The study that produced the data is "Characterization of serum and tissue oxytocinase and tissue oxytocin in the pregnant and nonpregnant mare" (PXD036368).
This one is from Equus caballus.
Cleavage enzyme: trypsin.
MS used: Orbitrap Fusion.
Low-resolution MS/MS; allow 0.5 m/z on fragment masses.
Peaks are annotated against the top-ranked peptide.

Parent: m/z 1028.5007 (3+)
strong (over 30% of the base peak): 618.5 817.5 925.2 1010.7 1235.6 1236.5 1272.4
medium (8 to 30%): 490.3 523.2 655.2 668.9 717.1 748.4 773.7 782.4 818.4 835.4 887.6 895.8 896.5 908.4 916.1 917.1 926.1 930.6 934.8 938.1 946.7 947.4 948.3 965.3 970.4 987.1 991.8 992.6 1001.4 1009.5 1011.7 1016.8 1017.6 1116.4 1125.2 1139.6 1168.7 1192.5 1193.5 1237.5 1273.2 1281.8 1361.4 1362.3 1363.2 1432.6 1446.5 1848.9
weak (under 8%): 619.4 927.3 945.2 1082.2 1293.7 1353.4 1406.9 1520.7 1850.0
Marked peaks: 490.3: y4+, 1009.5: y8+, 1235.6: y10+, 618.5: y10++, 668.9: y11++, 782.4: y13++, 895.8: y15++, 946.7: y16++, 1125.2: y19++, 1168.7: y20++, 523.2: b4+, 748.4: b6+, 835.4: b7+, 1192.5: b10+, 1293.7: b11+, 1406.9: b12+, 1520.7: b13+, 817.5: b14++, 1848.9: b16+, 925.2: b16++, 1362.3: b23++, 1432.6: y12-H2O+, 1272.4: y22-H2O++, 916.1: b16-H2O++, 1353.4: b23-H2O++, 1193.5: b10+ iso1, 1236.5: y10+ iso1, 1850.0: b16+ iso1
Best hit: FLDM(ox)PQSPLFTLNLNTPESWM(ox)VESVR, probable, 90%
Modifications: oxidation on M4 and oxidation on M21 | Elemental formula: C138H211N33O43S2 | Mass error: +0.7 ppm | Explained intensity: 56% | Cleavages seen: 13 of 25 | Protein match: UDP-glucose ceramide glucosyltransferase-like 1 (UGGT1, A0A3Q2GVI2) | Protein positions: 1098-1123 | Species: Equus caballus | Stretches of unproven order: F1-M4, P5-Q6, P8-F10, P17-E18, S19-V22, S24-R26